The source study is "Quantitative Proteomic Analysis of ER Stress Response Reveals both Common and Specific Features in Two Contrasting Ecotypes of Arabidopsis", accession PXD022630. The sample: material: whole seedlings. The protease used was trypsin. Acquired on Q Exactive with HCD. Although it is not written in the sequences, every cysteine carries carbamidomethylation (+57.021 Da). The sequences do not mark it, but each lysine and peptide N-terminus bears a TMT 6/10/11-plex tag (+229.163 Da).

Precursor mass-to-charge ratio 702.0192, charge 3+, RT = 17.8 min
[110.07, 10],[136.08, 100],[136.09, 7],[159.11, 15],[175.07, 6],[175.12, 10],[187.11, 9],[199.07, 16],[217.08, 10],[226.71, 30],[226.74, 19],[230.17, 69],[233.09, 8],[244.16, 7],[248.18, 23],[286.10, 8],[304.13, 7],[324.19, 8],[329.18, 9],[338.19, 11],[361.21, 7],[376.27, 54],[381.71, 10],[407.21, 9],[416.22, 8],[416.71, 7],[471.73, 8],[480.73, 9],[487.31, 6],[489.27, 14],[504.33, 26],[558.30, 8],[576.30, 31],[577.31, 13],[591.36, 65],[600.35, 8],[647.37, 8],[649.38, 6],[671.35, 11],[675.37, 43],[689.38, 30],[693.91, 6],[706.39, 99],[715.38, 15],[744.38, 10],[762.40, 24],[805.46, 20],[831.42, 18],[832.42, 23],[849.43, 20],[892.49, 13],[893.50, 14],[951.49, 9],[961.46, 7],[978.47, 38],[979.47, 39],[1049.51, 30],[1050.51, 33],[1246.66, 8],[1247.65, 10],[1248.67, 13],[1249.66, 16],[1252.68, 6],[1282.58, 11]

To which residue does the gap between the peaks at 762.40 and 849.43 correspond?
The gap is 87.03, which matches serine (S), residue mass 87.03.

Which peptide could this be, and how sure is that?
  MQSVSSEAYSVN(deam)SQK 0.90

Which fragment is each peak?
376.27: y1, 504.33: y2, 591.36: y3, 706.39: y4, 805.46: y5, 892.49: y6, 361.21: b1, 489.27: b2, 576.30: b3, 675.37: b4, 762.40: b5, 849.43: b6, 978.47: b7, 1049.51: b8, 487.31: y2-NH3, 244.16: y2-NH3++, 558.30: b3-H2O, 744.38: b5-H2O, 831.42: b6-H2O, 1282.58: b10-NH3, 647.37: a4, 159.11: internal-SV-CO, 175.07: internal-SS, 187.11: internal-SV, 199.07: internal-SE-H2O, 217.08: internal-SE, 136.08: imm Y, 230.17: cleaved tag, 577.31: b3 isotope, 893.50: y6 isotope, 979.47: b7 isotope, 1050.51: b8 isotope

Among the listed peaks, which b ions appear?
b1, b2, b3, b4, b5, b6, b7 and b8.

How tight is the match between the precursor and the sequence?
Compared with the calculated m/z (702.0259), the error amounts to -9.6 ppm.

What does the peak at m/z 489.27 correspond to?
The m/z 489.27 peak is b2, meaning the first 2 residues (MQ), charge 1+.

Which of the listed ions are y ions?
y1, y2, y3, y4, y5 and y6.